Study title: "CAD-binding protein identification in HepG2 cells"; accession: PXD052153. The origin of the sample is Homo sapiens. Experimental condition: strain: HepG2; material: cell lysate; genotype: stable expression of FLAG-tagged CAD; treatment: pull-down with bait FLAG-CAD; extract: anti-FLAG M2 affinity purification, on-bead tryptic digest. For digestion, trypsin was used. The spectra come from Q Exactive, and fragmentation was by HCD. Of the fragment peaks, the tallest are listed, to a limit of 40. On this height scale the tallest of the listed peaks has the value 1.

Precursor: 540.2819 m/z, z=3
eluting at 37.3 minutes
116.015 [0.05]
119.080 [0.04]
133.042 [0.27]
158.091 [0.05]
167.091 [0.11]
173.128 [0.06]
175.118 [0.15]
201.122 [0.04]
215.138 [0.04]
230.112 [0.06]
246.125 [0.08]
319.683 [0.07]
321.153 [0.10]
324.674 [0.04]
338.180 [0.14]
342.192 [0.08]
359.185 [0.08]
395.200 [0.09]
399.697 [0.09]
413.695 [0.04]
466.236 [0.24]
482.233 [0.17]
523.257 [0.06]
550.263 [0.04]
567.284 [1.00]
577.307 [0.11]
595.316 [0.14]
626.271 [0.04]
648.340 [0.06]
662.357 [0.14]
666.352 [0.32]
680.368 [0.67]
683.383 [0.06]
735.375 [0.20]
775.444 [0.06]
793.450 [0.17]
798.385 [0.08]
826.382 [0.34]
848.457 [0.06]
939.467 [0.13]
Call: TVH[Carbamidomethyl]SLAC[Carbamidomethyl]LLTQYR
Estimated probability: 60%
Also possible: [Carbamidomethyl]-TVHSLAC[Carbamidomethyl]LLTQYR 30%
From protein: Multifunctional protein CAD (CAD, P27708); Location: 2086-2098; Measured neutral mass: 1617.824 Da
Peaks accounted for (best match): immonium C(cam) (133.04), y(1)-NH3 (158.09), a(2) (173.13), y(1) (175.12), b(2) (201.12), LT internal (215.14), TQ internal (230.11), y(2)-NH3 (321.15), b(6)-H2O^2 (324.67), y(2) (338.18), b(3) (395.20), b(7)^2 (413.70), y(3) (466.24), b(4) (482.23), y(4)-NH3 (550.26), y(4) (567.28), b(10)^2 (577.31), b(5) (595.32), b(6)-H2O (648.34), y(5)-H2O (662.36), b(6) (666.35), y(5) (680.37), y(6)-H2O (775.44), y(6) (793.45), a(7) (798.39), b(7) (826.38), b(8) (939.47)